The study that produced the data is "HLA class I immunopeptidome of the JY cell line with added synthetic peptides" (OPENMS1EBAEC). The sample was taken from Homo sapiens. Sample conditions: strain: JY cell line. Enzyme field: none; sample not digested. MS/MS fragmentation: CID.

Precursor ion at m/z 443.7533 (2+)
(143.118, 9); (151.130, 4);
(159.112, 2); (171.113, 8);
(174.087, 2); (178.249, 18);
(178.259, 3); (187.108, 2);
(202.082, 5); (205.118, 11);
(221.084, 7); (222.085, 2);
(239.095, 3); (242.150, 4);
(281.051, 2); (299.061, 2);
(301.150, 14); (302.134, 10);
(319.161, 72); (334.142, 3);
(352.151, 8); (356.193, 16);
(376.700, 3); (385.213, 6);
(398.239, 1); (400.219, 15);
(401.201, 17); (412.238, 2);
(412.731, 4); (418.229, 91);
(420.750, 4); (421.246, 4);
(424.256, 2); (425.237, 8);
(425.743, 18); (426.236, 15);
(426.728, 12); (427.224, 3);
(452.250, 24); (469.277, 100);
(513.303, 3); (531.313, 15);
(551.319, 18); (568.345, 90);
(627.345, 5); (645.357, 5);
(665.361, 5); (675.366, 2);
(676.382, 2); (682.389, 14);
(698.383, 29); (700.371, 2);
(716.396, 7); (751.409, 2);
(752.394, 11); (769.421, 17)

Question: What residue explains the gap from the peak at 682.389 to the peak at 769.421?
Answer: Delta = 87.032; match: serine (S) (residue mass 87.032).

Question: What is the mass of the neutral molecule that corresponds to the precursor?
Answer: 885.492 Da [(m/z − 1.00728) × 2].

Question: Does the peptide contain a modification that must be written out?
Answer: None to report.

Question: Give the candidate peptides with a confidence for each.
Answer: AVANIVNSV (near certain, 99%)

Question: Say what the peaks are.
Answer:
143.118  a2
171.113  b2
174.087  internal NS-CO
187.108  y2-H2O
202.082  internal NS
205.118  y2
242.150  b3
301.150  y3-H2O
302.134  y3-NH3
319.161  y3
356.193  b4
398.239  internal VANI
400.219  y4-H2O
401.201  y4-NH3
418.229  y4
452.250  b5-NH3
469.277  b5
513.303  y5-H2O
531.313  y5
551.319  b6-NH3
568.345  b6
627.345  y6-H2O
645.357  y6
665.361  b7-NH3
682.389  b7
698.383  y7-H2O
716.396  y7
751.409  b8-H2O
752.394  b8-NH3
769.421  b8

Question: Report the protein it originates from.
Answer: Ferroptosis suppressor protein 1 (AIFM2, Q9BRQ8), residues 305 to 313.

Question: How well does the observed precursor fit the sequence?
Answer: The calculated m/z is 443.7533, so the error is +0.1 ppm.